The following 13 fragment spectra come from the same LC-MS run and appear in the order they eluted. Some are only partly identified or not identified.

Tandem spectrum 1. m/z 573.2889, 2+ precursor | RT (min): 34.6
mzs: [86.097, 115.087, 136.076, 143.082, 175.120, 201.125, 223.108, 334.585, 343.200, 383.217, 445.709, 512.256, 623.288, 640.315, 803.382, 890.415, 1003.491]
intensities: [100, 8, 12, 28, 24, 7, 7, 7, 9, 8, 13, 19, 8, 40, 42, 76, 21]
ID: AALSYQEAHR
Probability: 0.99
Elemental formula: C49H76N16O16
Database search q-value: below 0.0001
Order not fixed by the main ion series: A8-H9
Fragment ions:
| m/z | ion |
|---|---|
| 86.097 | imm(L/I) |
| 115.087 | a2 |
| 136.076 | imm(Y) |
| 143.082 | b2 |
| 175.120 | y1 |
| 201.125 | int. LS |
| 343.200 | b4 |
| 383.217 | y3 |
| 445.709 | y7^2+ |
| 512.256 | y4 |
| 623.288 | y5-17 |
| 640.315 | y5 |
| 803.382 | y6 |
| 890.415 | y7 |
| 1003.491 | y8 |

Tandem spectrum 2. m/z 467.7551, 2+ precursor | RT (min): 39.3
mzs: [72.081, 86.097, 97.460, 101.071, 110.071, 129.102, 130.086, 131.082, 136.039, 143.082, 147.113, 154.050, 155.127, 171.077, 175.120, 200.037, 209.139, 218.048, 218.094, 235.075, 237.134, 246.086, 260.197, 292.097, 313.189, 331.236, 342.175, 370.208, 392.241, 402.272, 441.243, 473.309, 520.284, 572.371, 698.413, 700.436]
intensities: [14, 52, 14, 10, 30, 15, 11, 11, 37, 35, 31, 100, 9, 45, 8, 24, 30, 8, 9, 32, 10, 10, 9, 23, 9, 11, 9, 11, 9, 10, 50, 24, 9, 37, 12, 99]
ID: SM(+15.99)GAVAAAIK
Probability: 0.99
Elemental formula: C39H71N11O13S
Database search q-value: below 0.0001
Order not fixed by the main ion series: S1-M2, A4-V5
Fragment ions:
| m/z | ion |
|---|---|
| 72.081 | imm(V) |
| 86.097 | imm(L/I) |
| 129.102 | y1-18 |
| 130.086 | y1-17 |
| 143.082 | int. AA |
| 147.113 | y1 |
| 171.077 | b2-64 |
| 235.075 | b2 |
| 260.197 | y2 |
| 292.097 | b3 |
| 313.189 | int. AVAA |
| 331.236 | y3 |
| 402.272 | y4 |
| 473.309 | y5 |
| 700.436 | y8 |

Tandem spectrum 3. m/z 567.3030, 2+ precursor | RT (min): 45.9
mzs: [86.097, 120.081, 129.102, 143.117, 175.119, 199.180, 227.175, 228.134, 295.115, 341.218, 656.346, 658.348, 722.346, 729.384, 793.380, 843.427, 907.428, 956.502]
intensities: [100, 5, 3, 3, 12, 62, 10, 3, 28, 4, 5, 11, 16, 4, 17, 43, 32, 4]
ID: IINATM(+15.99)EAVR
Probability: 0.90
Elemental formula: C47H84N14O16S
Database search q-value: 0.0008
Order not fixed by the main ion series: T5-V9
Fragment ions:
| m/z | ion |
|---|---|
| 86.097 | imm(L/I) |
| 175.119 | y1 |
| 199.180 | a2 |
| 227.175 | b2 |
| 228.134 | int. IN |
| 341.218 | b3 |
| 658.348 | y6-64 |
| 722.346 | y6 |
| 729.384 | y7-64 |
| 793.380 | y7 |
| 843.427 | y8-64 |
| 907.428 | y8 |

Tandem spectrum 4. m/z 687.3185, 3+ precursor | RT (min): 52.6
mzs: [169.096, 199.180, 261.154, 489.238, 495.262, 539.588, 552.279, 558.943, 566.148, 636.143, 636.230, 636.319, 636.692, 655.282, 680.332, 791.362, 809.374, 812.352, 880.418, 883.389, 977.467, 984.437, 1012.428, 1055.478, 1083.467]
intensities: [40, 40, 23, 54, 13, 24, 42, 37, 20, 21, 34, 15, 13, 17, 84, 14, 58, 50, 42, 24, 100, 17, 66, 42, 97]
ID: GAEDRPADAEAPAEGAGSFGGK
Probability: 0.90
Elemental formula: C85H130N26O34
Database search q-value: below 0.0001
Order not fixed by the main ion series: G1-D8, G15-A16, S18-F19, G20-K22
Fragment ions:
| m/z | ion |
|---|---|
| 169.096 | int. PA |
| 261.154 | y3 |
| 489.238 | y11^2+ |
| 495.262 | y5 |
| 552.279 | y6 |
| 680.332 | y8 |
| 791.362 | y9-18 |
| 809.374 | y9 |
| 812.352 | b8 |
| 880.418 | y10 |
| 883.389 | b9 |
| 977.467 | y11 |
| 984.437 | a10 |
| 1012.428 | b10 |
| 1055.478 | a11 |
| 1083.467 | b11 |

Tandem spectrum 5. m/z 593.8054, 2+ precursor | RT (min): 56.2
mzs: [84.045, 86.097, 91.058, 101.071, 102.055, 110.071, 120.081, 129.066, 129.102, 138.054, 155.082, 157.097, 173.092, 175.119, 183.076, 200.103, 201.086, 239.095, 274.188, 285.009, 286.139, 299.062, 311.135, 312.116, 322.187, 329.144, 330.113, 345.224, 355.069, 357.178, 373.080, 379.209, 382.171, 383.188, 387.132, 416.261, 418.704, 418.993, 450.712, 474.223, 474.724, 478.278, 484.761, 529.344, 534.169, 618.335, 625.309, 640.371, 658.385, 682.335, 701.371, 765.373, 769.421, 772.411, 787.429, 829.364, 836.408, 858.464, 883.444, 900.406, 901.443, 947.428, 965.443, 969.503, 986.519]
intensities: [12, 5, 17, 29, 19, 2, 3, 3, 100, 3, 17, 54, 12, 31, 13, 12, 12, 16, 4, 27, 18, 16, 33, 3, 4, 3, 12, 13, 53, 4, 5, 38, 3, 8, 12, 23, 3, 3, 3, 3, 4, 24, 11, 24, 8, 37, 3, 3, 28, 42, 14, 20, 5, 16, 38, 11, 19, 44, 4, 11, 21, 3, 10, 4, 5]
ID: EAQAEELAAVR
Probability: 0.99
Elemental formula: C49H83N15O19
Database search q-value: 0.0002
Order not fixed by the main ion series: E1-A2
Fragment ions:
| m/z | ion |
|---|---|
| 84.045 | imm(E-18) |
| 86.097 | imm(L/I) |
| 101.071 | imm(Q) |
| 102.055 | a1 |
| 173.092 | a2 |
| 175.119 | y1 |
| 183.076 | b2-18 |
| 201.086 | b2 |
| 274.188 | y2 |
| 311.135 | b3-18 |
| 312.116 | b3-17 |
| 329.144 | b3 |
| 345.224 | y3 |
| 382.171 | b4-18 |
| 416.261 | y4 |
| 484.761 | y9-18^2+ |
| 529.344 | y5 |
| 640.371 | y6-18 |
| 658.385 | y6 |
| 769.421 | y7-18 |
| 787.429 | y7 |
| 858.464 | y8 |
| 969.503 | y9-17 |
| 986.519 | y9 |
Probable co-eluting peptide: GVEAM(+15.99)GM(+15.99)VGFR (2+, m/z 593.27): b2 157.097, b3 286.139, y2 322.187, b4 357.178, y3 379.209, y4 478.278, y5 625.309, y6 682.335, y7 829.364, y8 900.406

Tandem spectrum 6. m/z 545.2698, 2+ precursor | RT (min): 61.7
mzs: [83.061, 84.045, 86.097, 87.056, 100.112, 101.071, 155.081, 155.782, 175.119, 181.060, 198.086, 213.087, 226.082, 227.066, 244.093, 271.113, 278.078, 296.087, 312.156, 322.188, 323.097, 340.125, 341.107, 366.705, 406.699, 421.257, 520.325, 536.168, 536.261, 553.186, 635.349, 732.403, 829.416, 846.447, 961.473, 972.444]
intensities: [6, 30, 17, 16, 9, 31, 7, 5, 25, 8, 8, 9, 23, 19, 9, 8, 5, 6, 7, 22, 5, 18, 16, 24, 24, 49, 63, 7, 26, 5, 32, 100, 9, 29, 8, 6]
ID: QDNPDVVFR
Probability: 0.99
Elemental formula: C47H72N14O16
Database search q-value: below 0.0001
Order not fixed by the main ion series: none
Fragment ions:
| m/z | ion |
|---|---|
| 84.045 | imm(Q-17) |
| 87.056 | imm(N) |
| 101.071 | a1 |
| 175.119 | y1 |
| 213.087 | int. PD |
| 226.082 | b2-18 |
| 227.066 | b2-17 |
| 244.093 | b2 |
| 312.156 | int. PDV |
| 322.188 | y2 |
| 340.125 | b3-18 |
| 341.107 | b3-17 |
| 366.705 | y6^2+ |
| 421.257 | y3 |
| 520.325 | y4 |
| 536.261 | prec-18^2+ |
| 553.186 | b5-17 |
| 635.349 | y5 |
| 732.403 | y6 |
| 829.416 | y7-17 |
| 846.447 | y7 |
| 961.473 | y8 |

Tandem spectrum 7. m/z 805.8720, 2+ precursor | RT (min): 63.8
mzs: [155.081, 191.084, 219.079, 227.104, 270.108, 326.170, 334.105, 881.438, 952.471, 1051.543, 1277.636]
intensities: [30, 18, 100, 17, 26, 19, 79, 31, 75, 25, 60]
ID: M(+15.99)ADPEVAASATEFQK
Probability: 0.90
Elemental formula: C68H107N17O26S
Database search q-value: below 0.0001
Order not fixed by the main ion series: M1-A2, P4-E5, A8-K15
Fragment ions:
| m/z | ion |
|---|---|
| 155.081 | b2-64 |
| 191.084 | a2 |
| 219.079 | b2 |
| 227.104 | int. PE |
| 270.108 | b3-64 |
| 326.170 | int. PEV |
| 334.105 | b3 |
| 881.438 | y8 |
| 952.471 | y9 |
| 1051.543 | y10 |
| 1277.636 | y12 |

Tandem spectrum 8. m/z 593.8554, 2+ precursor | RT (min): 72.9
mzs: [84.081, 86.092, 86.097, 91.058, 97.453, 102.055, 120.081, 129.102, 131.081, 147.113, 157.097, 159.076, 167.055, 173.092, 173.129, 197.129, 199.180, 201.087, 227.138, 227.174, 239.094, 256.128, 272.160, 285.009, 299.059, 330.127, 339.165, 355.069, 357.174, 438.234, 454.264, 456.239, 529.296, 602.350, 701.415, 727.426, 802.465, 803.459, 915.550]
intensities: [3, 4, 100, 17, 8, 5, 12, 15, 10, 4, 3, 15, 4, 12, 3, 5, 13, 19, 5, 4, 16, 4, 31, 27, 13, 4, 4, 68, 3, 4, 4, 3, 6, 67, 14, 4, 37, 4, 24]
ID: SAIITVPASTVK
Probability: 0.99
Elemental formula: C53H95N13O17
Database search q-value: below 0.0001
Order not fixed by the main ion series: S1-A2, P7-V11
Fragment ions:
| m/z | ion |
|---|---|
| 84.081 | imm(K-17) |
| 86.097 | imm(L/I) |
| 129.102 | y1-18 |
| 131.081 | a2 |
| 147.113 | y1 |
| 159.076 | b2 |
| 197.129 | int. VP |
| 199.180 | int. II-28 |
| 227.174 | int. II |
| 256.128 | int. PAS |
| 272.160 | b3 |
| 357.174 | int. PAST |
| 602.350 | y6 |
| 701.415 | y7 |
| 802.465 | y8 |
| 915.550 | y9 |

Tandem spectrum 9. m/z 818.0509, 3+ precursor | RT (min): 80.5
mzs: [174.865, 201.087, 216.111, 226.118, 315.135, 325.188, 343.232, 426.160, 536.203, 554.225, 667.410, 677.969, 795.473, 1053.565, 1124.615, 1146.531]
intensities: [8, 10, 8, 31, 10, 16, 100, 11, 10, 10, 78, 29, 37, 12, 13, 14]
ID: QQADGAEQADAGWAEEGAPGAVPVK
Probability: 0.60
Fragment ions:
| m/z | ion |
|---|---|
| 201.087 | int. AE |
| 226.118 | int. GAP |
| 325.188 | int. PGAV |
| 343.232 | y3 |
| 426.160 | b4-17 |
| 554.225 | b6-17 |
| 667.410 | y7 |
| 795.473 | y9 |
| 1053.565 | y11 |
| 1124.615 | y12 |

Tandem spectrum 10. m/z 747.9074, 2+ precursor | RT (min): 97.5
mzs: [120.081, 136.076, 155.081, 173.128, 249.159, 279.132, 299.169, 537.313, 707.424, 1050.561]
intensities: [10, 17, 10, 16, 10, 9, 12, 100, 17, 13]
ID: LGQFDLNGIPPAPR
Probability: 0.60
Fragment ions:
| m/z | ion |
|---|---|
| 120.081 | imm(F) |
| 299.169 | b3 |
| 537.313 | y5 |
| 707.424 | y7 |

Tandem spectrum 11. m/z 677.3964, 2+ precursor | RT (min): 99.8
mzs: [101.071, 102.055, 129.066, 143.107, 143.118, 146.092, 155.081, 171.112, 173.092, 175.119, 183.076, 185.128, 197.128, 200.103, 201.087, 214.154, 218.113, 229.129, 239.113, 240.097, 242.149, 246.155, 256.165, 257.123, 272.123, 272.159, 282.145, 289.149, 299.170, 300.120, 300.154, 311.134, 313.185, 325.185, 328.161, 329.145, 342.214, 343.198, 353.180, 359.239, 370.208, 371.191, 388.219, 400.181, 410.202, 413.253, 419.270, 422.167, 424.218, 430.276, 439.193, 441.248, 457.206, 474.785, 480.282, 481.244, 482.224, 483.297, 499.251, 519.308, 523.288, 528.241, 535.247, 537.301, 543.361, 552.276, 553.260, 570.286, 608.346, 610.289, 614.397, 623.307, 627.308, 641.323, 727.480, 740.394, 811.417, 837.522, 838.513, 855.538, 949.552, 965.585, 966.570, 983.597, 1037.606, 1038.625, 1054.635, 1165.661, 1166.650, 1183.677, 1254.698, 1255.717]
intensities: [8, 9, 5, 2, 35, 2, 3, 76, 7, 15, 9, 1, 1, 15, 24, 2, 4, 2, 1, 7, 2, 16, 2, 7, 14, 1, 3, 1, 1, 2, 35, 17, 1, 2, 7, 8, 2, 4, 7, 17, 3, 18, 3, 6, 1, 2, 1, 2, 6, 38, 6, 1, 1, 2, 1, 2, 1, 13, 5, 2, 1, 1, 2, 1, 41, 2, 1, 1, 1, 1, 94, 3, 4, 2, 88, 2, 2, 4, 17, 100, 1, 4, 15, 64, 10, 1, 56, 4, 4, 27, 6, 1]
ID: VAEAQQLALALAR
Probability: 0.99
Elemental formula: C59H104N18O18
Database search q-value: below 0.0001
Order not fixed by the main ion series: V1-A2
Fragment ions:
| m/z | ion |
|---|---|
| 101.071 | imm(Q) |
| 102.055 | imm(E) |
| 143.118 | a2 |
| 171.112 | b2 |
| 173.092 | int. AE-28 |
| 175.119 | y1 |
| 183.076 | int. AE-18 |
| 185.128 | int. LA |
| 200.103 | int. AQ |
| 201.087 | int. AE |
| 214.154 | int. QL-28 |
| 229.129 | y2-17 |
| 242.149 | int. QL |
| 246.155 | y2 |
| 256.165 | int. ALA |
| 257.123 | int. QQ |
| 272.123 | int. AEA |
| 272.159 | a3 |
| 282.145 | b3-18 |
| 300.154 | b3 |
| 311.134 | int. EAQ-18 |
| 313.185 | int. QLA |
| 328.161 | int. AQQ |
| 329.145 | int. EAQ |
| 342.214 | y3-17 |
| 343.198 | a4 |
| 353.180 | b4-18 |
| 359.239 | y3 |
| 370.208 | int. QQL |
| 371.191 | b4 |
| 400.181 | int. AEAQ |
| 413.253 | y4-17 |
| 430.276 | y4 |
| 441.248 | int. AQQL |
| 457.206 | int. EAQQ |
| 481.244 | b5-18 |
| 482.224 | b5-17 |
| 499.251 | b5 |
| 519.308 | y10-17^2+ |
| 543.361 | y5 |
| 614.397 | y6 |
| 627.308 | b6 |
| 727.480 | y7 |
| 740.394 | b7 |
| 838.513 | y8-17 |
| 855.538 | y8 |
| 966.570 | y9-17 |
| 983.597 | y9 |
| 1037.606 | y10-17 |
| 1054.635 | y10 |
| 1165.661 | y11-18 |
| 1166.650 | y11-17 |
| 1183.677 | y11 |

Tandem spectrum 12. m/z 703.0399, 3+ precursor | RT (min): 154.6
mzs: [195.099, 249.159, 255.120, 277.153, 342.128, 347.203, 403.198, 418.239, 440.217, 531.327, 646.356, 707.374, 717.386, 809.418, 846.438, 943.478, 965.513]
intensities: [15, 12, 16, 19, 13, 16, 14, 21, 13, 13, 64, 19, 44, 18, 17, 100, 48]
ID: YLYLGQLLEAPEDALAATR
Probability: 0.90
Elemental formula: C96H151N23O30
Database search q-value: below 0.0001
Order not fixed by the main ion series: Y1-L2, L4-A10, D13-A14, A17-R19
Fragment ions:
| m/z | ion |
|---|---|
| 249.159 | a2 |
| 277.153 | b2 |
| 342.128 | int. PED |
| 347.203 | y3 |
| 418.239 | y4 |
| 440.217 | b3 |
| 531.327 | y5 |
| 717.386 | y7 |
| 846.438 | y8 |
| 943.478 | y9 |

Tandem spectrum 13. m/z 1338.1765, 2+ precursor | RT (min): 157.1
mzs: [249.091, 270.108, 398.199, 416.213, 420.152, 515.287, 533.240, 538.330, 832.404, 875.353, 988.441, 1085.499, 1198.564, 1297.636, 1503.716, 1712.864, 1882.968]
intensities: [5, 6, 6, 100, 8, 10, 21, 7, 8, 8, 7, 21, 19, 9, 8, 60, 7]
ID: M(+15.99)TNGLLFGLPIVLDTDSEDIVPGDK
Probability: 0.90
Elemental formula: C118H191N27O41S
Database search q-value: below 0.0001
Order not fixed by the main ion series: M1-T2, N3-G4, L6-F7, G8-L9, P10-I20, P22-K25
Fragment ions:
| m/z | ion |
|---|---|
| 249.091 | b2 |
| 270.108 | int. PGD |
| 416.213 | y4 |
| 420.152 | b4 |
| 515.287 | y5 |
| 533.240 | b5 |
| 832.404 | b8-18 |
| 1712.864 | y16 |
| 1882.968 | y18 |

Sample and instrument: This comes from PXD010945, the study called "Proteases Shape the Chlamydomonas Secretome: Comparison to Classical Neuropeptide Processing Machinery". Sampled organism(s): Chlamydomonas reinhardtii. Sample conditions: material: soluble secretome of mating gametes; extract: SDS-PAGE gel slice, tryptic digest. The digesting enzyme was trypsin. Measurements were performed with Orbitrap Fusion as the instrument.